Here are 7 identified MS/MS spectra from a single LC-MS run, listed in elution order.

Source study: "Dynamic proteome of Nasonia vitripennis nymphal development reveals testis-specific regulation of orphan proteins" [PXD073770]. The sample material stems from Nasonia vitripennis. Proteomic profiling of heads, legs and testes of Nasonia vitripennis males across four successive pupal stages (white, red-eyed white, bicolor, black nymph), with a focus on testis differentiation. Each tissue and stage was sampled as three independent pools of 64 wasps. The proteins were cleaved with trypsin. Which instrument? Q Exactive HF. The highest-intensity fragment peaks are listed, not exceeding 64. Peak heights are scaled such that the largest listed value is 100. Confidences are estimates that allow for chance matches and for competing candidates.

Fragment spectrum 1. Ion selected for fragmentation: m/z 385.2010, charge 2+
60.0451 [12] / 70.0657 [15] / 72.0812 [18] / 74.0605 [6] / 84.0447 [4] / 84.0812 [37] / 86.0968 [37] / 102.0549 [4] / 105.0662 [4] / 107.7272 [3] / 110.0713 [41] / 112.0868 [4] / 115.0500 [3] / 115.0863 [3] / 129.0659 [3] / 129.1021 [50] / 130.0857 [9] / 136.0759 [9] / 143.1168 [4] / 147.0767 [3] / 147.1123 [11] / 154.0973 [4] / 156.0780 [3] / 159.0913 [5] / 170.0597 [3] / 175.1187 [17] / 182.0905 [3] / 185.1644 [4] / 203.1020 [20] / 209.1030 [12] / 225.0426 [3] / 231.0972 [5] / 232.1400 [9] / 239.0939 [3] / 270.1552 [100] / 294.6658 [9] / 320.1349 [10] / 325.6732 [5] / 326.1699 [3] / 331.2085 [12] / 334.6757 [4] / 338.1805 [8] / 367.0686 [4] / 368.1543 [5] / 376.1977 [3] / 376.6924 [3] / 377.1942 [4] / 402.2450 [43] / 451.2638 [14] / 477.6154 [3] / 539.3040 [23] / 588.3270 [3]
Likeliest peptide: TEHAVGR
Est. probability: 99%
Intensity explained: 53%
Source protein: GH18 domain-containing protein (100115837, A0A7M7G1W5)
Location: 349-355
Ions assigned:
60.0451 [12] <none> / 70.0657 [15] <none> / 72.0812 [18] <V immonium> / 74.0605 [6] <a1> / 84.0447 [4] <E-H2O immonium> / 84.0812 [37] <none> / 86.0968 [37] <none> / 102.0549 [4] <E immonium> / 105.0662 [4] <none> / 107.7272 [3] <none> / 110.0713 [41] <H immonium> / 112.0868 [4] <R-NH3 immonium> / 115.0500 [3] <none> / 115.0863 [3] <none> / 129.0659 [3] <none> / 129.1021 [50] <none> / 130.0857 [9] <none> / 136.0759 [9] <none> / 143.1168 [4] <none> / 147.0767 [3] <none> / 147.1123 [11] <none> / 154.0973 [4] <none> / 156.0780 [3] <none> / 159.0913 [5] <none> / 170.0597 [3] <none> / 175.1187 [17] <y1> / 182.0905 [3] <none> / 185.1644 [4] <none> / 203.1020 [20] <a2> / 209.1030 [12] <internal-HA> / 225.0426 [3] <none> / 231.0972 [5] <b2> / 232.1400 [9] <y2> / 239.0939 [3] <none> / 270.1552 [100] <y5 2+> / 294.6658 [9] <none> / 320.1349 [10] <none> / 325.6732 [5] <y6-H2O 2+> / 326.1699 [3] <none> / 331.2085 [12] <y3> / 334.6757 [4] <y6 2+> / 338.1805 [8] <none> / 367.0686 [4] <none> / 368.1543 [5] <b3> / 376.1977 [3] <precursor-H2O 2+> / 376.6924 [3] <none> / 377.1942 [4] <none> / 402.2450 [43] <y4> / 451.2638 [14] <none> / 477.6154 [3] <none> / 539.3040 [23] <y5> / 588.3270 [3] <none>

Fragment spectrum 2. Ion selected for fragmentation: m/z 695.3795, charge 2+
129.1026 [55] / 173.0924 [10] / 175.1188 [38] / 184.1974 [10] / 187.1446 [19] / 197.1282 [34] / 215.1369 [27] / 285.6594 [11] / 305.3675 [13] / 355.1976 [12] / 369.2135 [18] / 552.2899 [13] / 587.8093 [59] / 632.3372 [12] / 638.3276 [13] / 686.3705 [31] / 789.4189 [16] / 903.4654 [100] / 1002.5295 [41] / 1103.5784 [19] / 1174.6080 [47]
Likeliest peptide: ITATVNTQEQKR with an M+1 precursor
Est. probability: 99%
Intensity explained: 81%
Source protein: mitogen-activated protein kinase kinase (100120952, A0A7M7QY60)
Location: 81-92
Ions assigned:
129.1026 [55] <none> / 173.0924 [10] <internal-TA> / 175.1188 [38] <y1> / 184.1974 [10] <none> / 187.1446 [19] <a2> / 197.1282 [34] <b2-H2O> / 215.1369 [27] <b2> / 285.6594 [11] <none> / 305.3675 [13] <none> / 355.1976 [12] <none> / 369.2135 [18] <b4-H2O> / 552.2899 [13] <y9 2+> / 587.8093 [59] <y10 2+> / 632.3372 [12] <none> / 638.3276 [13] <y11 2+> / 686.3705 [31] <precursor-NH3 2+> / 789.4189 [16] <y6> / 903.4654 [100] <y7> / 1002.5295 [41] <y8> / 1103.5784 [19] <y9> / 1174.6080 [47] <y10>

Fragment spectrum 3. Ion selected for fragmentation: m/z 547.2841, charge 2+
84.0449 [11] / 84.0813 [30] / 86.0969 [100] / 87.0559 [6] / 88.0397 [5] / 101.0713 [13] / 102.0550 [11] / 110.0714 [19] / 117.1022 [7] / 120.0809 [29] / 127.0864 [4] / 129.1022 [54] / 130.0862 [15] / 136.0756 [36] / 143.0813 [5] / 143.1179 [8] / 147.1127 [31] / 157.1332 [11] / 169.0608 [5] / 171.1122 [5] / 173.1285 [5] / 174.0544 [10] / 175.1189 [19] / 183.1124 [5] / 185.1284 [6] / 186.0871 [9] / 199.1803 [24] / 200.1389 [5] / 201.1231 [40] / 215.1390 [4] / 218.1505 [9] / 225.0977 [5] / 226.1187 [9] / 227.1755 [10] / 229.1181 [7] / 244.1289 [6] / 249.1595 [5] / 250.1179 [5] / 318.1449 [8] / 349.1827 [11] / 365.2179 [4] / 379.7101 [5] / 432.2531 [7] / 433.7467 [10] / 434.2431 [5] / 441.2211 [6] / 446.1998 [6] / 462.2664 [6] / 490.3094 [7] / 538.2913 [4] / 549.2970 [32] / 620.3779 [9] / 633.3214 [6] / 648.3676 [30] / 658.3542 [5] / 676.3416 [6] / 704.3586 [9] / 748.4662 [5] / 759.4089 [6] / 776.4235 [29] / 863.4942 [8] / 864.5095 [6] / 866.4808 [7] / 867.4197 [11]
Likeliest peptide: VW[Dioxidation]QVSISSR
Est. probability: 90%
Intensity explained: 32%
Source protein: Small ribosomal subunit protein RACK1 (100117752, A0A7M7QRJ8)
Location: 309-317
Ions assigned:
84.0449 [11] <Q-NH3 immonium> / 84.0813 [30] <none> / 86.0969 [100] <L/I immonium> / 87.0559 [6] <none> / 88.0397 [5] <none> / 101.0713 [13] <Q immonium> / 102.0550 [11] <none> / 110.0714 [19] <none> / 117.1022 [7] <none> / 120.0809 [29] <none> / 127.0864 [4] <none> / 129.1022 [54] <none> / 130.0862 [15] <none> / 136.0756 [36] <none> / 143.0813 [5] <none> / 143.1179 [8] <none> / 147.1127 [31] <none> / 157.1332 [11] <none> / 169.0608 [5] <none> / 171.1122 [5] <none> / 173.1285 [5] <none> / 174.0544 [10] <none> / 175.1189 [19] <y1> / 183.1124 [5] <none> / 185.1284 [6] <none> / 186.0871 [9] <none> / 199.1803 [24] <none> / 200.1389 [5] <none> / 201.1231 [40] <none> / 215.1390 [4] <none> / 218.1505 [9] <none> / 225.0977 [5] <none> / 226.1187 [9] <none> / 227.1755 [10] <none> / 229.1181 [7] <none> / 244.1289 [6] <none> / 249.1595 [5] <none> / 250.1179 [5] <none> / 318.1449 [8] <b2> / 349.1827 [11] <y3> / 365.2179 [4] <none> / 379.7101 [5] <y7-H2O 2+> / 432.2531 [7] <none> / 433.7467 [10] <none> / 434.2431 [5] <none> / 441.2211 [6] <none> / 446.1998 [6] <b3> / 462.2664 [6] <y4> / 490.3094 [7] <none> / 538.2913 [4] <none> / 549.2970 [32] <y5> / 620.3779 [9] <none> / 633.3214 [6] <none> / 648.3676 [30] <y6> / 658.3542 [5] <none> / 676.3416 [6] <none> / 704.3586 [9] <none> / 748.4662 [5] <none> / 759.4089 [6] <none> / 776.4235 [29] <y7> / 863.4942 [8] <none> / 864.5095 [6] <none> / 866.4808 [7] <none> / 867.4197 [11] <none>

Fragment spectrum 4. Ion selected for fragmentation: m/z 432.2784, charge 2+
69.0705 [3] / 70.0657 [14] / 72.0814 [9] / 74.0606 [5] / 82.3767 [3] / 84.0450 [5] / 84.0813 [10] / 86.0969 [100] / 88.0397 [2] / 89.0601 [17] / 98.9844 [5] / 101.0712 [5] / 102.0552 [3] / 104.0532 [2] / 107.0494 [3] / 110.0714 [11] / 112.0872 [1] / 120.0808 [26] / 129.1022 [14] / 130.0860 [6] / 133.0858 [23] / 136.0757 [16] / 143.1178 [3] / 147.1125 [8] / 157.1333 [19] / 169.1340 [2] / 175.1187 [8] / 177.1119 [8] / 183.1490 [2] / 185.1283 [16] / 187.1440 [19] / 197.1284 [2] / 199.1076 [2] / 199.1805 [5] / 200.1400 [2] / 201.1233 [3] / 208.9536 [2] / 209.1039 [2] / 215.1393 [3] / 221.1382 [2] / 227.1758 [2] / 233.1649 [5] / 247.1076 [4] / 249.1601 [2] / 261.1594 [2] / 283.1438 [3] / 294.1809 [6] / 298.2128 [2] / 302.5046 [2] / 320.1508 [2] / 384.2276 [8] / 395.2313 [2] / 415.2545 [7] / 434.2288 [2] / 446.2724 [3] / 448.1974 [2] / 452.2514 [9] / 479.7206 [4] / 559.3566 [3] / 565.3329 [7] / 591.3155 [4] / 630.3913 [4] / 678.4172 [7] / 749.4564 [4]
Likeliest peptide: IAIIGTFK with an M+1 precursor
Est. probability: 99%
Intensity explained: 51%
Ions assigned:
69.0705 [3] <none> / 70.0657 [14] <none> / 72.0814 [9] <none> / 74.0606 [5] <T immonium> / 82.3767 [3] <none> / 84.0450 [5] <none> / 84.0813 [10] <K-NH3 immonium> / 86.0969 [100] <L/I immonium> / 88.0397 [2] <none> / 89.0601 [17] <none> / 98.9844 [5] <none> / 101.0712 [5] <none> / 102.0552 [3] <none> / 104.0532 [2] <none> / 107.0494 [3] <none> / 110.0714 [11] <none> / 112.0872 [1] <none> / 120.0808 [26] <F immonium> / 129.1022 [14] <y1-H2O> / 130.0860 [6] <y1-NH3> / 133.0858 [23] <none> / 136.0757 [16] <none> / 143.1178 [3] <none> / 147.1125 [8] <y1> / 157.1333 [19] <a2> / 169.1340 [2] <none> / 175.1187 [8] <none> / 177.1119 [8] <none> / 183.1490 [2] <none> / 185.1283 [16] <b2> / 187.1440 [19] <none> / 197.1284 [2] <none> / 199.1076 [2] <none> / 199.1805 [5] <internal-II-CO> / 200.1400 [2] <none> / 201.1233 [3] <none> / 208.9536 [2] <none> / 209.1039 [2] <none> / 215.1393 [3] <none> / 221.1382 [2] <none> / 227.1758 [2] <internal-II> / 233.1649 [5] <none> / 247.1076 [4] <none> / 249.1601 [2] <none> / 261.1594 [2] <none> / 283.1438 [3] <none> / 294.1809 [6] <y2> / 298.2128 [2] <b3> / 302.5046 [2] <none> / 320.1508 [2] <none> / 384.2276 [8] <none> / 395.2313 [2] <y3> / 415.2545 [7] <none> / 434.2288 [2] <none> / 446.2724 [3] <none> / 448.1974 [2] <none> / 452.2514 [9] <y4> / 479.7206 [4] <none> / 559.3566 [3] <none> / 565.3329 [7] <y5> / 591.3155 [4] <none> / 630.3913 [4] <none> / 678.4172 [7] <y6> / 749.4564 [4] <y7>

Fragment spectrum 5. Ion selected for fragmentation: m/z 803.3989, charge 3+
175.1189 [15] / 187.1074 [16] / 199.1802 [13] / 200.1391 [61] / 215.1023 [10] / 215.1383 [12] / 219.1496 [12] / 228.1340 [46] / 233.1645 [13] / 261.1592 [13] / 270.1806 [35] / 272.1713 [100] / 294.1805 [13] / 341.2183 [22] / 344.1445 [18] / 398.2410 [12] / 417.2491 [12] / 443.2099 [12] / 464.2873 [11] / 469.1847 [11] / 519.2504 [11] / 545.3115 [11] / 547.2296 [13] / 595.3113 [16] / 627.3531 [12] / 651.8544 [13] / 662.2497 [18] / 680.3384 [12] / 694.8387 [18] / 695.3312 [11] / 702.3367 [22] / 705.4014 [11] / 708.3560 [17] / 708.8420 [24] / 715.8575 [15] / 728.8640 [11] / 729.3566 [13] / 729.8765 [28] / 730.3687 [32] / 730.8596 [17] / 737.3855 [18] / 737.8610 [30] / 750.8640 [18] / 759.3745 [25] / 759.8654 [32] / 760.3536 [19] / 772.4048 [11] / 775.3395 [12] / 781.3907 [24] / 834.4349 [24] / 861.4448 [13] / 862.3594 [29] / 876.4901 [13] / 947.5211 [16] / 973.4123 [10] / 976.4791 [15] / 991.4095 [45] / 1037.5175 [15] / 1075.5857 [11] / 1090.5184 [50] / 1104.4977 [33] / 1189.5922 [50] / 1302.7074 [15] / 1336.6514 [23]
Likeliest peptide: KAGTYALELQNLIESIDC[Carbamidomethyl]DPR with an M+2 precursor
Est. probability: 90%
Intensity explained: 35%
Source protein: Signal recognition particle subunit SRP68 (100123460, A0A7M7GC05)
Location: 125-145
Ions assigned:
175.1189 [15] <y1> / 187.1074 [16] <none> / 199.1802 [13] <none> / 200.1391 [61] <b2> / 215.1023 [10] <none> / 215.1383 [12] <none> / 219.1496 [12] <none> / 228.1340 [46] <none> / 233.1645 [13] <none> / 261.1592 [13] <none> / 270.1806 [35] <none> / 272.1713 [100] <y2> / 294.1805 [13] <none> / 341.2183 [22] <internal-NLI> / 344.1445 [18] <none> / 398.2410 [12] <none> / 417.2491 [12] <none> / 443.2099 [12] <none> / 464.2873 [11] <none> / 469.1847 [11] <none> / 519.2504 [11] <none> / 545.3115 [11] <none> / 547.2296 [13] <y4> / 595.3113 [16] <b11 2+> / 627.3531 [12] <none> / 651.8544 [13] <b12 2+> / 662.2497 [18] <y5> / 680.3384 [12] <none> / 694.8387 [18] <none> / 695.3312 [11] <none> / 702.3367 [22] <none> / 705.4014 [11] <b7> / 708.3560 [17] <none> / 708.8420 [24] <none> / 715.8575 [15] <none> / 728.8640 [11] <none> / 729.3566 [13] <none> / 729.8765 [28] <none> / 730.3687 [32] <none> / 730.8596 [17] <none> / 737.3855 [18] <none> / 737.8610 [30] <none> / 750.8640 [18] <none> / 759.3745 [25] <none> / 759.8654 [32] <none> / 760.3536 [19] <none> / 772.4048 [11] <none> / 775.3395 [12] <y6> / 781.3907 [24] <none> / 834.4349 [24] <b8> / 861.4448 [13] <none> / 862.3594 [29] <y7> / 876.4901 [13] <none> / 947.5211 [16] <b9> / 973.4123 [10] <y8-H2O> / 976.4791 [15] <none> / 991.4095 [45] <y8> / 1037.5175 [15] <none> / 1075.5857 [11] <b10> / 1090.5184 [50] <none> / 1104.4977 [33] <y9> / 1189.5922 [50] <none> / 1302.7074 [15] <b12> / 1336.6514 [23] <none>

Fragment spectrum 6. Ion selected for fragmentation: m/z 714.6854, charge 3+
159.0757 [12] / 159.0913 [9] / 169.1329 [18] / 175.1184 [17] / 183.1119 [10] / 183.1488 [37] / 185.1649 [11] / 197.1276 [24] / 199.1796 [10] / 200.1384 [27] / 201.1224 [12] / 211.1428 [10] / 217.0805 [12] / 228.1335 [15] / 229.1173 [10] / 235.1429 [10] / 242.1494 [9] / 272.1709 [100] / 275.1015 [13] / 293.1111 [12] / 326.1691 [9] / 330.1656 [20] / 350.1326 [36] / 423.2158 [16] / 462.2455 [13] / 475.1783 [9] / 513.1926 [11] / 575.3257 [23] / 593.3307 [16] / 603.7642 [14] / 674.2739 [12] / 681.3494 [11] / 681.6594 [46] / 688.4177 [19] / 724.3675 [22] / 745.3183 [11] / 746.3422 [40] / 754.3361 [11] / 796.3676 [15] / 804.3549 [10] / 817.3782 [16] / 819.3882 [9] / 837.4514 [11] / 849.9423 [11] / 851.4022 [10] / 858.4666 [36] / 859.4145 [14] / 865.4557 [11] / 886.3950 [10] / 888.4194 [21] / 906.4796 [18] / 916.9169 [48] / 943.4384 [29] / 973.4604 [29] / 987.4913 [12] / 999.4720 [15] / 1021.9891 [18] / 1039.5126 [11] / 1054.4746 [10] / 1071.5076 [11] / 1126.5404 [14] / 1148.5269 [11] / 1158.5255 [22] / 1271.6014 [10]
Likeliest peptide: VPIDQQEALSSDLMGIFEK with a sodium ion in place of a proton (+21.982 Da); the site is not settled
Est. probability: 90%
Ions assigned:
159.0757 [12] <none> / 159.0913 [9] <none> / 169.1329 [18] <a2> / 175.1184 [17] <none> / 183.1119 [10] <none> / 183.1488 [37] <none> / 185.1649 [11] <none> / 197.1276 [24] <b2> / 199.1796 [10] <none> / 200.1384 [27] <none> / 201.1224 [12] <none> / 211.1428 [10] <none> / 217.0805 [12] <none> / 228.1335 [15] <none> / 229.1173 [10] <none> / 235.1429 [10] <none> / 242.1494 [9] <none> / 272.1709 [100] <none> / 275.1015 [13] <none> / 293.1111 [12] <none> / 326.1691 [9] <internal-PID> / 330.1656 [20] <none> / 350.1326 [36] <none> / 423.2158 [16] <y3> / 462.2455 [13] <none> / 475.1783 [9] <none> / 513.1926 [11] <none> / 575.3257 [23] <y5-H2O> / 593.3307 [16] <y5> / 603.7642 [14] <none> / 674.2739 [12] <none> / 681.3494 [11] <b6> / 681.6594 [46] <y18 3+> / 688.4177 [19] <none> / 724.3675 [22] <y6> / 745.3183 [11] <none> / 746.3422 [40] <none> / 754.3361 [11] <none> / 796.3676 [15] <none> / 804.3549 [10] <none> / 817.3782 [16] <none> / 819.3882 [9] <none> / 837.4514 [11] <y7> / 849.9423 [11] <none> / 851.4022 [10] <none> / 858.4666 [36] <none> / 859.4145 [14] <y15 2+> / 865.4557 [11] <none> / 886.3950 [10] <none> / 888.4194 [21] <none> / 906.4796 [18] <none> / 916.9169 [48] <y16 2+> / 943.4384 [29] <none> / 973.4604 [29] <y17 2+> / 987.4913 [12] <none> / 999.4720 [15] <none> / 1021.9891 [18] <y18 2+> / 1039.5126 [11] <none> / 1054.4746 [10] <none> / 1071.5076 [11] <none> / 1126.5404 [14] <none> / 1148.5269 [11] <y10> / 1158.5255 [22] <none> / 1271.6014 [10] <none>

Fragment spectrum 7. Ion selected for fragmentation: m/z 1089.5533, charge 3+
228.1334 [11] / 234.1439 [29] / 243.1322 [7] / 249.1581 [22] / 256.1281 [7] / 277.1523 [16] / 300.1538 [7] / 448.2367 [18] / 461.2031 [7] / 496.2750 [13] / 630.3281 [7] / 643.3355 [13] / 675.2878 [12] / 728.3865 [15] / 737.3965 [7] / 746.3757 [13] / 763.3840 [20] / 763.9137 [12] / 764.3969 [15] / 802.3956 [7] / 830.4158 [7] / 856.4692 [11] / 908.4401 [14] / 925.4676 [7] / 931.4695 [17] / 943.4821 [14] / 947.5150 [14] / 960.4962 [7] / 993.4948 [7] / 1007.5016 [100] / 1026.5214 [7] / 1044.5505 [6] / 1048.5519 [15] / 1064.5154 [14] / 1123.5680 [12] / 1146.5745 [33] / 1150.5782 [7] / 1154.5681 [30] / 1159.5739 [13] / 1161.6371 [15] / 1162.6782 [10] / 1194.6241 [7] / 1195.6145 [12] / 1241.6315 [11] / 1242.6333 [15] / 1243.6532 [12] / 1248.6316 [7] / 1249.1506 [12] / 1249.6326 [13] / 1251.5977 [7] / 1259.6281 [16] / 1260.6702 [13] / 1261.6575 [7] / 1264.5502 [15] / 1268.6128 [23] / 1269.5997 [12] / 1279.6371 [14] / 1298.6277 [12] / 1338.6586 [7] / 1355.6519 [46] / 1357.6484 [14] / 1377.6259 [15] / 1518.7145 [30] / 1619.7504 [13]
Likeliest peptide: YLAGNNLTIADLLTATTYSNFPFTDVDVSK with an M+2 precursor
Est. probability: 90%
Intensity explained: 52%
Source protein: Uncharacterized protein (100114423, A0A7M6UDL5)
Location: 147-176
Ions assigned:
228.1334 [11] <internal-NL> / 234.1439 [29] <y2> / 243.1322 [7] <none> / 249.1581 [22] <a2> / 256.1281 [7] <none> / 277.1523 [16] <b2> / 300.1538 [7] <internal-IAD> / 448.2367 [18] <y4> / 461.2031 [7] <internal-PFTD> / 496.2750 [13] <none> / 630.3281 [7] <none> / 643.3355 [13] <none> / 675.2878 [12] <none> / 728.3865 [15] <b7-H2O> / 737.3965 [7] <none> / 746.3757 [13] <b7> / 763.3840 [20] <y7> / 763.9137 [12] <none> / 764.3969 [15] <none> / 802.3956 [7] <none> / 830.4158 [7] <b8-NH3> / 856.4692 [11] <none> / 908.4401 [14] <none> / 925.4676 [7] <none> / 931.4695 [17] <none> / 943.4821 [14] <b9-NH3> / 947.5150 [14] <none> / 960.4962 [7] <b9> / 993.4948 [7] <none> / 1007.5016 [100] <y9> / 1026.5214 [7] <none> / 1044.5505 [6] <none> / 1048.5519 [15] <none> / 1064.5154 [14] <none> / 1123.5680 [12] <none> / 1146.5745 [33] <b11> / 1150.5782 [7] <none> / 1154.5681 [30] <y10> / 1159.5739 [13] <none> / 1161.6371 [15] <none> / 1162.6782 [10] <none> / 1194.6241 [7] <none> / 1195.6145 [12] <none> / 1241.6315 [11] <b12-H2O> / 1242.6333 [15] <b12-NH3> / 1243.6532 [12] <none> / 1248.6316 [7] <none> / 1249.1506 [12] <none> / 1249.6326 [13] <none> / 1251.5977 [7] <y11-NH3> / 1259.6281 [16] <none> / 1260.6702 [13] <none> / 1261.6575 [7] <none> / 1264.5502 [15] <none> / 1268.6128 [23] <y11> / 1269.5997 [12] <none> / 1279.6371 [14] <none> / 1298.6277 [12] <none> / 1338.6586 [7] <none> / 1355.6519 [46] <y12> / 1357.6484 [14] <none> / 1377.6259 [15] <none> / 1518.7145 [30] <y13> / 1619.7504 [13] <y14>